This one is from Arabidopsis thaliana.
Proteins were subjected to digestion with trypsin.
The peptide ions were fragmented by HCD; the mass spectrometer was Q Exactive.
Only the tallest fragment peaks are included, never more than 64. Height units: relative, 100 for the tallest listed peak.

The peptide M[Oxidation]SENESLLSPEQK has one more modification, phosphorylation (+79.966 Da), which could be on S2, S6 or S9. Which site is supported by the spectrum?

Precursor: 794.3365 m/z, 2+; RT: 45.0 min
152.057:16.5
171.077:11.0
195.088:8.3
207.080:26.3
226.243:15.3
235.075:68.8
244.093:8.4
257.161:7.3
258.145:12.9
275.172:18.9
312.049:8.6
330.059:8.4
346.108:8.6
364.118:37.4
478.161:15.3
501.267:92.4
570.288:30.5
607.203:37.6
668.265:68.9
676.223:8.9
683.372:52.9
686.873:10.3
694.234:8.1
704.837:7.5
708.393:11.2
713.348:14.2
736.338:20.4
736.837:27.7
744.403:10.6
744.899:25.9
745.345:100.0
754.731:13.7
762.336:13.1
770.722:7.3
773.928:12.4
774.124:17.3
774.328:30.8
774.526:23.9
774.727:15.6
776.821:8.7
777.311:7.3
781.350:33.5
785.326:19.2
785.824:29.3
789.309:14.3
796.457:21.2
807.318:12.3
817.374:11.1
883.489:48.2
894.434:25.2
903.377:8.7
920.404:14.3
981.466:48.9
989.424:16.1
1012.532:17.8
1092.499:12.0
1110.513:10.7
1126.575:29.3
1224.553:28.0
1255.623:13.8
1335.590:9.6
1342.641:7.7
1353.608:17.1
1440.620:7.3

The peptide is M[Oxidation]SENESLLS[Phospho]PEQK; the site is S9. When tested against y5 at 668.265, y6 at 781.350 and y7 at 894.434, the placement at S9 holds and the placement at S6 does not. ion(s): b2 at 235.075, y5 at 668.265 and y8 at 981.466 | fits: S9 | does not fit: S2.

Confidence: secure
Assignments: precursor-H3PO4 2+ 745.345; y4 501.267; y5 668.265; b2 235.075; y6-H3PO4 683.372; y8 981.466; y8-H3PO4 883.489; b5 607.203; b3 364.118; y6 781.350; y5-H3PO4 570.288; y10-H3PO4 1126.575; precursor-NH3 2+ 785.824; y10 1224.553; a2 207.080; y7 894.434; y7-H3PO4 796.457; precursor-H2O 2+ 785.326; y2 275.172; y9-H3PO4 1012.532; b9-H3PO4 989.424; b4 478.161; b8 920.404; b7-H2O 789.309; y11-H3PO4 1255.623; precursor-CH4SO 2+ 762.336; y2-NH3 258.145; b7 807.318; y9-H2O 1092.499; b2-CH4SO 171.077; y9 1110.513; y11-H2O 1335.590; b6-H2O 676.223; b8-NH3 903.377; b3-H2O 346.108; int. EN 244.093; b6 694.234; y12-H3PO4 1342.641; y2-H2O 257.161; y12 1440.620